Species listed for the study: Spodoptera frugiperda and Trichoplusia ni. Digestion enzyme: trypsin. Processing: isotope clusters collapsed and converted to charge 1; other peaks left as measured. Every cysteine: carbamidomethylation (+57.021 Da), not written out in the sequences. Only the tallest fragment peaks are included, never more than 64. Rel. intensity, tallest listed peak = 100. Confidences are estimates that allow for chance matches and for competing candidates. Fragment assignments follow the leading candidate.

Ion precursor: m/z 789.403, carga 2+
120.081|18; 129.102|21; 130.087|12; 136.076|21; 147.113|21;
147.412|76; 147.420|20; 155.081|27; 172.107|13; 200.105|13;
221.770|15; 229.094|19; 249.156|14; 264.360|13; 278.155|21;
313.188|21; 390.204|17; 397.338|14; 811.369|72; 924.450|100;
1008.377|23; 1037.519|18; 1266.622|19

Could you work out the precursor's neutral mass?
The m/z less the proton mass (1.00728), all multiplied by 2, is 1576.791 Da.

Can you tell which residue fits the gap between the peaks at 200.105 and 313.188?
The gap amounts to 113.083; the matching residue is leucine or isoleucine (L/I) at residue mass 113.084.

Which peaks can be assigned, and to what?
120.081  imm(F)
129.102  y1-H2O
130.087  y1-NH3
147.113  y1
172.107  a2
200.105  b2
229.094  internal NN
278.155  y2
313.188  b3
390.204  internal LFE
811.369  y6
924.450  y7

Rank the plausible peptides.
QAINNILFEQEMK, 0.99

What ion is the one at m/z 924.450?
Peak m/z 924.450 -> y7: the last 7 residues (LFEQEMK), charge 1+.

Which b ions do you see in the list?
b2 and b3.

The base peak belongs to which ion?
m/z 924.450 is y7: the last 7 residues (LFEQEMK), charge 1+.

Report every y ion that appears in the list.
y1, y2, y6 and y7.